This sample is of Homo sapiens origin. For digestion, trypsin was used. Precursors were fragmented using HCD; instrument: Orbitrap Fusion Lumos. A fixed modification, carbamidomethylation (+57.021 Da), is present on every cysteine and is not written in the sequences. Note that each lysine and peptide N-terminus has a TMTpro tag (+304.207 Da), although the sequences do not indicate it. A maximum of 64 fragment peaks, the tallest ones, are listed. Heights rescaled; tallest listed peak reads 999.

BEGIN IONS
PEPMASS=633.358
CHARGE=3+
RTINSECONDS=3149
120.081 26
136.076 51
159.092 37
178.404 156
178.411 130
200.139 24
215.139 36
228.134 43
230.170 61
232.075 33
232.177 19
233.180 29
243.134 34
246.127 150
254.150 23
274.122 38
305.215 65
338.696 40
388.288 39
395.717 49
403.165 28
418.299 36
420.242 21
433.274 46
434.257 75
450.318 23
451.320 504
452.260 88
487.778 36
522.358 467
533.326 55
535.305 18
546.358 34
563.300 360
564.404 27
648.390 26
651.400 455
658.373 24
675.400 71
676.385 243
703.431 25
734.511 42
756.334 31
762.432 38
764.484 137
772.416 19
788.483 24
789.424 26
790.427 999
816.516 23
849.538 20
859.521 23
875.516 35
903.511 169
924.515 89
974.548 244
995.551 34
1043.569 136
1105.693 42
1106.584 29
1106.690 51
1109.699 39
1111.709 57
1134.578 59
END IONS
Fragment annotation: 451.320 (y1), 522.358 (y2), 651.400 (y3), 764.484 (y4), 924.515 (y5), 995.551 (y6), 434.257 (b1), 563.300 (b2), 676.385 (b3), 790.427 (b4), 903.511 (b5), 974.548 (b6), 1134.578 (b7), 658.373 (b3-18), 772.416 (b4-18), 535.305 (a2), 648.390 (a3), 762.432 (a4), 875.516 (a5), 1106.584 (a7), 200.139 (internal-IN-28), 215.139 (internal-EI-28), 228.134 (internal-IN), 232.075 (internal-AC), 243.134 (internal-EI), 246.127 (internal-CI-28), 274.122 (internal-CI), 403.165 (internal-CIE), 305.215 (tag ion)
Candidate peptides:
  EEINIACIEAK - high
Modified residues: only the fixed ones; Theoretical neutral mass: 1897.0476 Da; Explained intensity: 73%; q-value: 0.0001; From protein: Alpha-catulin (CTNNAL1, Q9UBT7); Position in protein: 98-108; Measured neutral mass: 1897.052 Da; Order not fixed by the main ion series: none